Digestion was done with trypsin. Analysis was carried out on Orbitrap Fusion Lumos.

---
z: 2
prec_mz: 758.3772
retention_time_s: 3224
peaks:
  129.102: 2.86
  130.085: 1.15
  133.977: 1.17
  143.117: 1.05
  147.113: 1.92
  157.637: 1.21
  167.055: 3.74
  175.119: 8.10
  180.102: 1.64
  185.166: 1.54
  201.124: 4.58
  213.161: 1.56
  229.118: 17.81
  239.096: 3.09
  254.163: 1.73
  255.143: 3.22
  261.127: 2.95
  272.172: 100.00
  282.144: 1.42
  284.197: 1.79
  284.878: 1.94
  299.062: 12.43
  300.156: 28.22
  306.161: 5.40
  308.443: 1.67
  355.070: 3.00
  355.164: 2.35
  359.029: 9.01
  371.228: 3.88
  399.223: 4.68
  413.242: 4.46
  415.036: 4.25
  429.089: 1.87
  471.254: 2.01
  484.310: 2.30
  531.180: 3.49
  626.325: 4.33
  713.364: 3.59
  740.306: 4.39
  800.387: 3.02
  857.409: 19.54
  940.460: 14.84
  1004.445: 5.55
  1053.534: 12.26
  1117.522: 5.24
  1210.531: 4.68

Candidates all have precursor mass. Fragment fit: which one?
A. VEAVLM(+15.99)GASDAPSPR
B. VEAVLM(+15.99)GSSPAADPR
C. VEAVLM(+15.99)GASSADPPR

B, sequence VEAVLM(+15.99)GSSPAADPR. A count of matched b and y ions gives 9 for A, 11 for B and 9 for C.

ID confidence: near certain
Peak assignments:
175.119,y1
185.166,internal VL-CO
201.124,a2
213.161,internal VL
229.118,b2
254.163,y2-H2O
255.143,y2-NH3
261.127,internal LM(+15.99)
272.172,y2
282.144,b3-H2O
284.197,internal AVL
300.156,b3
371.228,a4
399.223,b4
413.242,internal EAVL
626.325,y6
713.364,y7
800.387,y8
857.409,y9
1004.445,y10
1053.534,y11-CH4SO
1117.522,y11